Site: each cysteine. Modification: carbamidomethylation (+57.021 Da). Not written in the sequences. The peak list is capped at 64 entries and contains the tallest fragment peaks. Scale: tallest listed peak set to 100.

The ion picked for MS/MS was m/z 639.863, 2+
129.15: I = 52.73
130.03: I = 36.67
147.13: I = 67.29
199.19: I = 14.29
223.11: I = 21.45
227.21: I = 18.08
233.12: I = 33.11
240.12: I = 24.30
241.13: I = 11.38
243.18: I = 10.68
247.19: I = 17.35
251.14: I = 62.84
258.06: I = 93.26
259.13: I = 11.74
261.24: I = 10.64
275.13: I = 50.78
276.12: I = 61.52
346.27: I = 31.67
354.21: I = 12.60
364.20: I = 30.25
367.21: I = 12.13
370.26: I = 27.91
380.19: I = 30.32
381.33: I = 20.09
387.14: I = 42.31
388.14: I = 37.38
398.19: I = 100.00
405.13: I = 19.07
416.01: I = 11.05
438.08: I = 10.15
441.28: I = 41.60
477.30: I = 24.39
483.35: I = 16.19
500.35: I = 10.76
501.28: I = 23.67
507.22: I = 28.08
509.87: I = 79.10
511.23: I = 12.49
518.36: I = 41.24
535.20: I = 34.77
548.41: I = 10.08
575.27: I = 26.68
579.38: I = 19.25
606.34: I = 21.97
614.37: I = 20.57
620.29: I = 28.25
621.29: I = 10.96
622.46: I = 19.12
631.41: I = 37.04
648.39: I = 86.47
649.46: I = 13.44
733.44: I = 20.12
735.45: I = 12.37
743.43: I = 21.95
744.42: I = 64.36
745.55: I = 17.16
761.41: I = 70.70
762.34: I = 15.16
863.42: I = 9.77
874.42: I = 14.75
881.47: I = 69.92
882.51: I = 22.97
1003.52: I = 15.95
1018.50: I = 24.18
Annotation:
ion	m/z
y1+	147.13
y2+	276.12
y3+	405.13
y4+	518.36
y6+	744.42
y7+	881.47
y7++	441.28
y8+	1018.50
y8++	509.87
b2+	261.24
b3+	398.19
b4+	535.20
b5+	648.39
b6+	761.41
b7+	874.42
b8+	1003.52
y1-H2O+	129.15
y7-H2O+	863.42
b2-H2O+	243.18
b3-H2O+	380.19
b6-H2O+	743.43
a2+	233.12
a3+	370.26
a4+	507.22
a6+	733.44
b5+ iso1	649.46
y6+ iso1	745.55
b6+ iso1	762.34
y7+ iso1	882.51
Top candidate: FLHHLIIEEK (99%)
Monoisotopic mass: 1277.7132 Da; Share of listed intensity explained: 56%; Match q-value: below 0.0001; Precursor neutral mass: 1277.711 Da; Residues whose order the peaks leave open: F1-L2

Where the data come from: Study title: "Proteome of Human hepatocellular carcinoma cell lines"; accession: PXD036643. The sample under study is from Homo sapiens. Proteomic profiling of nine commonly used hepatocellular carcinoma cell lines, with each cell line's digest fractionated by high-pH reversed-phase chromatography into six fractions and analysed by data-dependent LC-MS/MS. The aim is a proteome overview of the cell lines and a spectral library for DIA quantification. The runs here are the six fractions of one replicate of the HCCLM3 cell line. Cells lysed in T-PER with sonication, FASP trypsin digestion, high-pH reversed-phase tip fractionation into six fractions; nanoLC C18 80-min gradient on Orbitrap Fusion Lumos, DDA with HCD and ion-trap MS2. Recorded for this sample: run type: fraction series; strain: HCCLM3; material: cultured cells; health: hepatocellular carcinoma; medium: DMEM with 10% fetal bovine serum; extract: whole-cell lysate tryptic peptides, high-pH reversed-phase fractionated; fraction: 6. The proteins underwent trypsin digestion. Fragmentation: HCD. The fragment scans are low resolution (about ±0.5 m/z).